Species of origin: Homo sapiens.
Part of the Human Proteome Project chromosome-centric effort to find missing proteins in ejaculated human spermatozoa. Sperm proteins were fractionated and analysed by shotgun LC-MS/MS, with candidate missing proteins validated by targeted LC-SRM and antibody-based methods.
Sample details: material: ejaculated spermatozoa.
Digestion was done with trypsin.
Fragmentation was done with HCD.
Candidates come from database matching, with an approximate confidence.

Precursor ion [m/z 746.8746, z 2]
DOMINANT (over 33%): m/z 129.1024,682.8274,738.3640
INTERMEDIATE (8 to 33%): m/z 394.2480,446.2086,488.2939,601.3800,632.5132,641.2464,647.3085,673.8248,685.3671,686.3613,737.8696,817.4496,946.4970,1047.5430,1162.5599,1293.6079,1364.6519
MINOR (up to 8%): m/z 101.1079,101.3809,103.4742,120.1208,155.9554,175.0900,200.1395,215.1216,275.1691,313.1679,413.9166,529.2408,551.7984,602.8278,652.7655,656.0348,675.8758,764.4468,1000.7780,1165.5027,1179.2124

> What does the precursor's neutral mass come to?
It is 1491.735 Da, since (m/z − 1.00728) × 2 gives that value.

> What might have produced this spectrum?
KAMDTESELGRQK
Certainty: 99%

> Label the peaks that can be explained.
101.1079,a1
129.1024,y1-18
200.1395,b2
275.1691,y2
313.1679,b3-18
446.2086,b4
488.2939,y4
529.2408,b5-18
601.3800,y5
647.3085,y11(2+)
673.8248,b12(2+)
682.8274,y12(2+)
737.8696,prec-18(2+)
738.3640,prec-17(2+)
817.4496,y7
946.4970,y8
1047.5430,y9
1162.5599,y10
1293.6079,y11
1364.6519,y12

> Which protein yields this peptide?
Testis-specific gene 10 protein (TSGA10, Q9BZW7), residues 185 to 197.

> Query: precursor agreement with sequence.
Taking 746.8748 as the calculated m/z, the error equals -0.3 ppm.

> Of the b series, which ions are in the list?
b2, b4 and b12.

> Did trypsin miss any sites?
2; cleavage was missed after K1 and R11.